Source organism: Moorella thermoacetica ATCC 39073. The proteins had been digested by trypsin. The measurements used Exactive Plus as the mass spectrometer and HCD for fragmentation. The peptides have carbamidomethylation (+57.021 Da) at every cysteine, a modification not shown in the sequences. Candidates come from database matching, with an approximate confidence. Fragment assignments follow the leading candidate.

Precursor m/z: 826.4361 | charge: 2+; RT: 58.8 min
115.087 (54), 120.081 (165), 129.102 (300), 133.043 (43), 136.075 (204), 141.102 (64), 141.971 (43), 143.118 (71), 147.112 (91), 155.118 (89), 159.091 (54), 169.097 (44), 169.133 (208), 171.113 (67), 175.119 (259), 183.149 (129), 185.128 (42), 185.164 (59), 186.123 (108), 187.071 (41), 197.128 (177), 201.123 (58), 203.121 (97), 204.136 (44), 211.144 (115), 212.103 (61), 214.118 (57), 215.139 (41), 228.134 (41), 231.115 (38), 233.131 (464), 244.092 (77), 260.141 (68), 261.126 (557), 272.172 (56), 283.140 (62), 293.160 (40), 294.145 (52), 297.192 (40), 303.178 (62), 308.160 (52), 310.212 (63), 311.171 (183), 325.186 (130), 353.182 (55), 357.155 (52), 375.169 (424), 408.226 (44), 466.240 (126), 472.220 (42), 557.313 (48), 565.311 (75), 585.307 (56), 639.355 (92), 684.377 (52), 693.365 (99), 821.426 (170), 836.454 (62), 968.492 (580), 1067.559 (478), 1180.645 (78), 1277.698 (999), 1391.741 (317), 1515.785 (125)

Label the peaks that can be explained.
1277.698: y10
968.492: y7
261.126: b2
1067.559: y8
233.131: a2
375.169: b3
1391.741: y11
175.119: y1
136.075: immonium Y
311.171: b3-CH4SO
197.128: b2-CH4SO
821.426: y6
120.081: immonium F
325.186: INP internal
183.149: PI-CO internal
466.240: y3
211.144: PI internal
693.365: y5
639.355: y10++
1180.645: y9
565.311: y4
310.212: PIV internal
303.178: y2
212.103: NP internal
585.307: b5
357.155: b3-H2O
684.377: b6
557.313: a5
408.226: b4-CH4SO
472.220: b4
228.134: IN internal

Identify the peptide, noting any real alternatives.
#1 M(ox)INPIVFQQVYQR	99%

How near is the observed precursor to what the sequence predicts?
Error in ppm: +1.5 (calculated m/z 826.4349).

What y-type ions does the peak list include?
y1, y2, y3, y4, y5, y6, y7, y8, y9, y10 and y11.

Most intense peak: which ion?
The annotation at m/z 1277.698 is y10, which stands for the last 10 residues (PIVFQQVYQR), charge 1+.

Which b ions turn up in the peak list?
b2, b3, b4, b5 and b6.